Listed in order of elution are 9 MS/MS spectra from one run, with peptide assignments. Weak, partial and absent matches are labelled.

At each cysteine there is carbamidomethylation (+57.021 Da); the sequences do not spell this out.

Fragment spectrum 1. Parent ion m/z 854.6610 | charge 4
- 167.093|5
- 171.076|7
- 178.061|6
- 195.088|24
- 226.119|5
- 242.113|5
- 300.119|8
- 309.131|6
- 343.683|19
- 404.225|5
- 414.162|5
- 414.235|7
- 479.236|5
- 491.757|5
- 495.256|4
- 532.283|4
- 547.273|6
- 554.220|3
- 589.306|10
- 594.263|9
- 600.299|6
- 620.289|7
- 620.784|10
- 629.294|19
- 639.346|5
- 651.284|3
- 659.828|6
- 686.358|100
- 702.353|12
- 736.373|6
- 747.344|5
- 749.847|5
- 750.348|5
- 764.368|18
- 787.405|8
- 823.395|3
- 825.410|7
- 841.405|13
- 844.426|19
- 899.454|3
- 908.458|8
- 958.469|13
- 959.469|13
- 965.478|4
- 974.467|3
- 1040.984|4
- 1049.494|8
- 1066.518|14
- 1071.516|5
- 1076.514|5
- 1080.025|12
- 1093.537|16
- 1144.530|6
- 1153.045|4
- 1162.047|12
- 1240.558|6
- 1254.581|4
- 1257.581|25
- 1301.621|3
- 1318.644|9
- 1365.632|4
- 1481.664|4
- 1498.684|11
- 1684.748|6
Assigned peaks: nothing assigned
ID: no peptide assigned

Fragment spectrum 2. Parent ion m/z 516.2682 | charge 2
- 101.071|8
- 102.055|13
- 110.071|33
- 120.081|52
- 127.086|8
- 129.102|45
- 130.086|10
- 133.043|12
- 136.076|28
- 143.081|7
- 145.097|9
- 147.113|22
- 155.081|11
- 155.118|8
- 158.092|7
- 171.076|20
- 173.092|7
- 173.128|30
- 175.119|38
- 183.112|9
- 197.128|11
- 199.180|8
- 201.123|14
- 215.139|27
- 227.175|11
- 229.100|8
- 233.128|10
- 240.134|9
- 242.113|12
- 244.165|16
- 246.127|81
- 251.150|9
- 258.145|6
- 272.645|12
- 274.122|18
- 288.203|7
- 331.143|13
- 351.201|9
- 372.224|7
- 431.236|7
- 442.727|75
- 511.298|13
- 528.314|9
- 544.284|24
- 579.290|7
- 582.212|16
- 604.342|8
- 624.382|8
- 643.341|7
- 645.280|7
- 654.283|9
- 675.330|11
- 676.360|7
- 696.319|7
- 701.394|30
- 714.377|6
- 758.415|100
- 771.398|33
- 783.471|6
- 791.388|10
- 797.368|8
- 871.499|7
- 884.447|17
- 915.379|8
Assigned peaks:
m/z 175.12: y1 +R
m/z 604.34: y5
m/z 701.39: y6 +P
m/z 351.20: y6++
m/z 758.42: y7 +G
m/z 871.50: y8 +L
m/z 274.12: b2 +CL
m/z 331.14: b3 +G
m/z 158.09: y1-NH3
m/z 133.04: a1
m/z 246.13: a2
m/z 242.11: int GPS
m/z 101.07: imm Q
ID: CLGPSIQTR
Certainty: near certain, 99%
Other possibilities: none close

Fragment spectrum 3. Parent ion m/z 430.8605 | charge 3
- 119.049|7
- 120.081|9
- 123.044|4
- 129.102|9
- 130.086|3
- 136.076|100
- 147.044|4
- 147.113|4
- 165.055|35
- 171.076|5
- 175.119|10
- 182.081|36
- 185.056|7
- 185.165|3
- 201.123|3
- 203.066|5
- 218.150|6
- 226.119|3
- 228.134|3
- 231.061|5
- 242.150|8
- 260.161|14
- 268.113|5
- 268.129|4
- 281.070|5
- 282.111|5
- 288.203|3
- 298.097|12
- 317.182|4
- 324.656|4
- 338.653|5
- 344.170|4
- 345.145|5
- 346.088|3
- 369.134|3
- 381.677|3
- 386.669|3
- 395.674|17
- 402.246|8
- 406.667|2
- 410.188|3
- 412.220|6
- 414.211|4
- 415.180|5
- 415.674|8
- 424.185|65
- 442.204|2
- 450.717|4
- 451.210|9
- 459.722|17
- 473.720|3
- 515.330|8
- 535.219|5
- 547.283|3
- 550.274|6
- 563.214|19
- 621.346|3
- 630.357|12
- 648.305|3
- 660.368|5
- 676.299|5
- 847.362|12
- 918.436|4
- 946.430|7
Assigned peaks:
m/z 182.08: y1 +Y
m/z 345.15: y2 +Y
m/z 298.10: b2 +CH
m/z 369.13: b3 +A
m/z 563.21: b5 +GH
m/z 282.11: b5++
m/z 676.30: b6 +L
m/z 338.65: b6++
m/z 395.67: b7++ +N
m/z 847.36: b8 +G
m/z 424.19: b8++
m/z 946.43: b9 +V
m/z 473.72: b9++
m/z 386.67: b7-H2O++
m/z 415.18: b8-H2O++
m/z 415.67: b8-NH3++
m/z 535.22: a5
m/z 648.31: a6
m/z 918.44: a9
m/z 228.13: int LN
m/z 136.08: imm Y
ID: CHAGHLNGVYY
Certainty: near certain, 99%
Other possibilities: none close

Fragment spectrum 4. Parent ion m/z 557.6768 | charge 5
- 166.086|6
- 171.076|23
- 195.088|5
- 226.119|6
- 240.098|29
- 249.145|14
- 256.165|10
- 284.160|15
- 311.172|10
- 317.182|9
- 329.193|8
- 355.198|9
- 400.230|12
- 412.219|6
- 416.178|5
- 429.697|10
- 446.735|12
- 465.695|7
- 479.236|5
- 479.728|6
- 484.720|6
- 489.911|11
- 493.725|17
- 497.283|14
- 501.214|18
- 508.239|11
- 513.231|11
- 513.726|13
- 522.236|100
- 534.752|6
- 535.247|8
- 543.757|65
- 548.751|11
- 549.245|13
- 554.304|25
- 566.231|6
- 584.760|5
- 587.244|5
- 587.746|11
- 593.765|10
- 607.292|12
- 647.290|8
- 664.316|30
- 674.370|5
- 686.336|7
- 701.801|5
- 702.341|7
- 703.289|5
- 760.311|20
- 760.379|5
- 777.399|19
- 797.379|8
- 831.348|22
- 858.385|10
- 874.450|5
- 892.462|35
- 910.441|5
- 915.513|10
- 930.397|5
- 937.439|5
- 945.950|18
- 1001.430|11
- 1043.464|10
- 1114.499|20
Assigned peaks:
m/z 329.19: y3 +GPR
m/z 400.23: y4 +A
m/z 497.28: y5 +P
m/z 249.15: y5++
m/z 554.30: y6 +G
m/z 195.09: b2 +GH
m/z 479.24: b5 +NGL
m/z 607.29: b6 +Q
m/z 664.32: b7 +G
m/z 777.40: b8 +L
m/z 760.38: b16++
m/z 945.95: b20++
m/z 647.29: b7-NH3
m/z 937.44: b20-NH3++
m/z 226.12: int GAP
m/z 284.16: int GLP(+15.99)
m/z 355.20: int P(+15.99)GIA
m/z 412.22: int QGLP(+15.99)
ID: GHNGLQGLP(+15.99)GIAGHHGDQGAPGSVGPAGPR
Certainty: long shot, 35%
Other possibilities: none close

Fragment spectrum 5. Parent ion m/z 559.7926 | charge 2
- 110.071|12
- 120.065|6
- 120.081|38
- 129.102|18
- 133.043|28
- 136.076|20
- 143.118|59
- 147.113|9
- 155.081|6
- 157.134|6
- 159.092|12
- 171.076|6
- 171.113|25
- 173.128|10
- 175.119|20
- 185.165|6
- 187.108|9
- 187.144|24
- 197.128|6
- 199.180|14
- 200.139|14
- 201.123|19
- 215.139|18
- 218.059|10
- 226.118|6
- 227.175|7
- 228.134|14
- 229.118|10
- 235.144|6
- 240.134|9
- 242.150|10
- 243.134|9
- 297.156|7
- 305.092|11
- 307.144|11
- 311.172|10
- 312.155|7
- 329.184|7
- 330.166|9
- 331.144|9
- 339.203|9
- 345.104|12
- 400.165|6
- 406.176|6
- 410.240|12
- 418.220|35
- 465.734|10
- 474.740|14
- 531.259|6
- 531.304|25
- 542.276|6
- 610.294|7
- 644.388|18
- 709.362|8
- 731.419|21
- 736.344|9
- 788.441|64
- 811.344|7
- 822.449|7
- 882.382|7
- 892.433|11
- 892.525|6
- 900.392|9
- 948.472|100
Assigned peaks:
m/z 175.12: y1 +R
m/z 418.22: y3 +GW
m/z 531.30: y4 +I
m/z 644.39: y5 +L
m/z 731.42: y6 +S
m/z 788.44: y7 +G
m/z 948.47: y8 +C
m/z 474.74: y8++
m/z 171.11: b2 +AV
m/z 331.14: b3 +C
m/z 465.73: y8-H2O++
m/z 143.12: a2
m/z 173.13: int SL-CO
m/z 199.18: int LI-CO
m/z 201.12: int SL
m/z 218.06: int CG
m/z 227.18: int LI
m/z 305.09: int CGS
m/z 133.04: imm C(cam)
m/z 159.09: imm W
ID: AVCGSLIGWR
Certainty: near certain, 99%
Other possibilities: none close

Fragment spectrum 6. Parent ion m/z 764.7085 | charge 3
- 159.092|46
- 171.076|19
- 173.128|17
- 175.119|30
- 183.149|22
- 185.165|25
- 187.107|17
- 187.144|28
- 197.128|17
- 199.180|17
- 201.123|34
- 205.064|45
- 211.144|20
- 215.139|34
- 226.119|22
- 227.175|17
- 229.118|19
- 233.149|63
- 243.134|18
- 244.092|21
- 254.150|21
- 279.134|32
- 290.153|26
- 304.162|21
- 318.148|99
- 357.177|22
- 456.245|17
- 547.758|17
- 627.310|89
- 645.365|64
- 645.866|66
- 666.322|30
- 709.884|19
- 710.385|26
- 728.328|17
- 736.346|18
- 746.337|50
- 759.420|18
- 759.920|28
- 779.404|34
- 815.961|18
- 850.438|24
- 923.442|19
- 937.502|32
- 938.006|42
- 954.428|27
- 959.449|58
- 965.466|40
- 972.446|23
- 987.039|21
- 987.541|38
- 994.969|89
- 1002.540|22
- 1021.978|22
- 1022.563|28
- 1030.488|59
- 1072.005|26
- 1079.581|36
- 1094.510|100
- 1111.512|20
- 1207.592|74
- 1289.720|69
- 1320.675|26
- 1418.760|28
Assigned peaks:
m/z 233.15: y2 +TI
m/z 972.45: y10
m/z 666.32: b6
m/z 779.40: b7 +L
m/z 850.44: b8 +A
m/z 965.47: b9 +D
m/z 1094.51: b10 +E
m/z 547.76: b10++
m/z 1207.59: b11 +L
m/z 1320.68: b12 +I
m/z 959.45: b18++
m/z 994.97: b19++ +A
m/z 1030.49: b20++ +A
m/z 215.14: y2-H2O
m/z 954.43: y10-H2O
m/z 1021.98: b20-NH3++
m/z 1072.01: b21-H2O++
m/z 187.11: a2
ID: VDTVNHLADELINSGHSDAATI
Certainty: very likely, 90%
Other possibilities: none close

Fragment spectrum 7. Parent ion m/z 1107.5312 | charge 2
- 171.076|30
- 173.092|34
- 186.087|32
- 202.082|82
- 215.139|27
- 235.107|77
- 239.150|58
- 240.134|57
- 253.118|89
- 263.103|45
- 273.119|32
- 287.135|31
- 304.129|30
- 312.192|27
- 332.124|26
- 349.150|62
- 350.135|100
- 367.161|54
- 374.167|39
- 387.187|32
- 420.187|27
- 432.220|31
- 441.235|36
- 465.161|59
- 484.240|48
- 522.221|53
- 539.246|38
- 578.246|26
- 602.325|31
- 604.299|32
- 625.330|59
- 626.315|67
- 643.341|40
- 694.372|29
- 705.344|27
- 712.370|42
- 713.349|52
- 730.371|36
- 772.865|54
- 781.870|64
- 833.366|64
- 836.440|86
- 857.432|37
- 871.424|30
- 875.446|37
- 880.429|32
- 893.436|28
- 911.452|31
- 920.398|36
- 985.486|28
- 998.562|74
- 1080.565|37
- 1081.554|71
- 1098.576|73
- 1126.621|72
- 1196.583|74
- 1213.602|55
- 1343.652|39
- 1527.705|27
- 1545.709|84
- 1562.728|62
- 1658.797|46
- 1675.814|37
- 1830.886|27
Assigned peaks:
m/z 253.12: y2 +SF
m/z 367.16: y3 +N
m/z 539.25: y5 +TA
m/z 643.34: b6
m/z 730.37: b7 +S
m/z 985.49: b10 +PTG
m/z 1098.58: b11 +I
m/z 1213.60: b12 +D
m/z 1562.73: b15 +FSD
m/z 781.87: b15++
m/z 1675.81: b16 +I
m/z 235.11: y2-H2O
m/z 349.15: y3-H2O
m/z 350.14: y3-NH3
m/z 420.19: y4-H2O
m/z 522.22: y5-NH3
m/z 239.15: b2-H2O
m/z 240.13: b2-NH3
m/z 625.33: b6-H2O
m/z 626.32: b6-NH3
m/z 713.35: b7-NH3
m/z 911.45: b9-NH3
m/z 484.24: b10-H2O++
m/z 1080.57: b11-H2O
m/z 1081.55: b11-NH3
m/z 1196.58: b12-NH3
m/z 1343.65: b13-NH3
m/z 1545.71: b15-NH3
m/z 772.87: b15-H2O++
m/z 1658.80: b16-NH3
m/z 880.43: b17-NH3++
m/z 1830.89: b18-NH3
m/z 173.09: int TA
m/z 186.09: int AN
m/z 202.08: int NS
m/z 215.14: int IT
m/z 263.10: int DF
m/z 273.12: int ANS
m/z 287.14: int TAN
m/z 374.17: int TANS
m/z 387.19: int TGLD
m/z 465.16: int DFSD
ID: QKTGLDSPTGIDFSDITANSF
Certainty: very likely, 90%
Other possibilities: none close

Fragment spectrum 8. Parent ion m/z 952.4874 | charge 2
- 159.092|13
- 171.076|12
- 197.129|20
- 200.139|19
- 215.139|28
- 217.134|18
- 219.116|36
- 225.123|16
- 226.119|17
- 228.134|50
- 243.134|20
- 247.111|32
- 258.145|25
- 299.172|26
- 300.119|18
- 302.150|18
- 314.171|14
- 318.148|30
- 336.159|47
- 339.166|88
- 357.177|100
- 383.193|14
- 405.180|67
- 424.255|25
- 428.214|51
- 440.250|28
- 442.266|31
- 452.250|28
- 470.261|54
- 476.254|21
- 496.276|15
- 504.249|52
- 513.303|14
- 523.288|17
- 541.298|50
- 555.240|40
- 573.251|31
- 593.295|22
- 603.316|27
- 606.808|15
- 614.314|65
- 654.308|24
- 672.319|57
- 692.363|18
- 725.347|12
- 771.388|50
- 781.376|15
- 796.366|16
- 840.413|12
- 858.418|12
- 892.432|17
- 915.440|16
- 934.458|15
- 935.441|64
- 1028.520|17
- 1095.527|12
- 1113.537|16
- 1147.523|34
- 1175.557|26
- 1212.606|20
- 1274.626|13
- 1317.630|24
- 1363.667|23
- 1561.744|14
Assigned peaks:
m/z 336.16: y3 +M(+15.99)VA
m/z 593.30: y6 +SGL
m/z 692.36: y7 +V
m/z 1363.67: y14
m/z 243.13: b2 +EI
m/z 357.18: b3 +N
m/z 470.26: b4 +L
m/z 541.30: b5 +A
m/z 840.41: b8 +PDS
m/z 1113.54: b11 +SSV
m/z 1212.61: b12 +V
m/z 318.15: y3-H2O
m/z 225.12: b2-H2O
m/z 339.17: b3-H2O
m/z 452.25: b4-H2O
m/z 523.29: b5-H2O
m/z 1095.53: b11-H2O
m/z 215.14: a2
m/z 442.27: a4
m/z 513.30: a5
m/z 258.15: int SGL
m/z 299.17: int NLA
m/z 300.12: int PDS
m/z 405.18: int SGLM(+15.99)
m/z 573.25: int PDSSSV
ID: EINLAPDSSSVVVSGLM(+15.99)VA
Certainty: near certain, 99%
Other possibilities: none close

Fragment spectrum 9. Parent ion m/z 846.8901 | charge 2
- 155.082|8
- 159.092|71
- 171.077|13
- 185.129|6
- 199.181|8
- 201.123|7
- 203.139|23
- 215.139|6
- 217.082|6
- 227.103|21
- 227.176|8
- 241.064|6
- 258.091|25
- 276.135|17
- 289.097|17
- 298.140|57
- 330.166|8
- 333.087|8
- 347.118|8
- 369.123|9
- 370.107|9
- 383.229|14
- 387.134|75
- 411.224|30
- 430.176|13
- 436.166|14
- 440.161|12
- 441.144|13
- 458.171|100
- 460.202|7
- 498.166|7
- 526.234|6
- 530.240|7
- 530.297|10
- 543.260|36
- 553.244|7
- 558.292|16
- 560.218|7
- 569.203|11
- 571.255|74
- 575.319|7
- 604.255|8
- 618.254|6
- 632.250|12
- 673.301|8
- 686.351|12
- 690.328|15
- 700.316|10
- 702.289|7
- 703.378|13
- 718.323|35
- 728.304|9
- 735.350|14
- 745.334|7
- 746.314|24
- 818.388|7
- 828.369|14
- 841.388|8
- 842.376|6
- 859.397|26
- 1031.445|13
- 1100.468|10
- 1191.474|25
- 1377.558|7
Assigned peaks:
m/z 203.14: y2 +LA
m/z 217.08: b2 +TD
m/z 330.17: b3 +I
m/z 618.25: b5 +CQ
m/z 746.31: b7 +GA
m/z 859.40: b8 +L
m/z 1031.45: b10 +GD
m/z 1191.47: b11 +C
m/z 1377.56: b12 +W
m/z 185.13: y2-H2O
m/z 728.30: b7-H2O
m/z 841.39: b8-H2O
m/z 842.38: b8-NH3
m/z 718.32: a7
m/z 333.09: int GDC
m/z 460.20: int CWL
m/z 159.09: imm W
ID: TDICQGALGDCWLLA
Certainty: near certain, 99%
Other possibilities: none close

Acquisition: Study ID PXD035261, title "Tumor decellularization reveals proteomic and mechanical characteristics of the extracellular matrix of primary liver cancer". Origin (species): Homo sapiens. Digestion: trypsin. Acquired on Orbitrap Fusion Lumos with HCD.